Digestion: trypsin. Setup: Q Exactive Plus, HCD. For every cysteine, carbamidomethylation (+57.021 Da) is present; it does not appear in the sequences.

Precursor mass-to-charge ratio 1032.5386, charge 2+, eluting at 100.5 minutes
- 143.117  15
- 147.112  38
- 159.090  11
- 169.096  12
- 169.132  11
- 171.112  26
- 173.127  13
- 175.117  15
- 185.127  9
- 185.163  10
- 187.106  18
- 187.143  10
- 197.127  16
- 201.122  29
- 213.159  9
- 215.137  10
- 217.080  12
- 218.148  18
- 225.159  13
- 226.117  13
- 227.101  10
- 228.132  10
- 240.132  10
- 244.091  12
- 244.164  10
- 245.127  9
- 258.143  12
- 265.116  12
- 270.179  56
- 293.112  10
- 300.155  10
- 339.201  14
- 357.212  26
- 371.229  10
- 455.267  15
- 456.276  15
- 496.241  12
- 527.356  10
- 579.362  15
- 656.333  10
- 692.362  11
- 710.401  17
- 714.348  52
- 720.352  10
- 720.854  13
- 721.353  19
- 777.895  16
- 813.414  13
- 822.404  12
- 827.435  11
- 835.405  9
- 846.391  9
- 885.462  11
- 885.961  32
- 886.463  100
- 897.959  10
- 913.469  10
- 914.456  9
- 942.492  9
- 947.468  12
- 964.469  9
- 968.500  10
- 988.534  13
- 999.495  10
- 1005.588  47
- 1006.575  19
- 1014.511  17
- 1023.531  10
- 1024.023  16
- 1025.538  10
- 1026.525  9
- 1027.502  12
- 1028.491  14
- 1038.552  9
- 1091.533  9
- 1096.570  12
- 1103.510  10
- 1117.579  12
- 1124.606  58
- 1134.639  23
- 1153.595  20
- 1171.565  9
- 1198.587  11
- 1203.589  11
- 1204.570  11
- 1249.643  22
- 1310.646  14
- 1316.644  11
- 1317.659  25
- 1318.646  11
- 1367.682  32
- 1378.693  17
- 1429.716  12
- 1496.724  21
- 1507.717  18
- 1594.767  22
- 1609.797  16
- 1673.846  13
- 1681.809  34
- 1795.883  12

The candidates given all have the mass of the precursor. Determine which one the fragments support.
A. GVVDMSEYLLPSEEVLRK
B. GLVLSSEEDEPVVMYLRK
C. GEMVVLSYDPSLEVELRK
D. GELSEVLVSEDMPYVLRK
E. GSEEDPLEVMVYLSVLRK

The answer is B. Compare the matched b and y ions: 2 for A, 14 for B, 1 for C, 3 for D and 1 for E.

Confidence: 99%
Assigned peaks: 147.112 y1 | 579.362 y4 | 710.401 y5 | 1005.588 y8 | 1134.639 y9 | 1249.643 y10 | 1378.693 y11 | 1507.717 y12 | 1594.767 y13 | 1681.809 y14 | 897.959 y15²⁺ | 947.468 y16²⁺ | 171.112 b2 | 270.179 b3 | 143.117 a2 | 1023.531 prec-H2O²⁺ | 1024.023 prec-NH3²⁺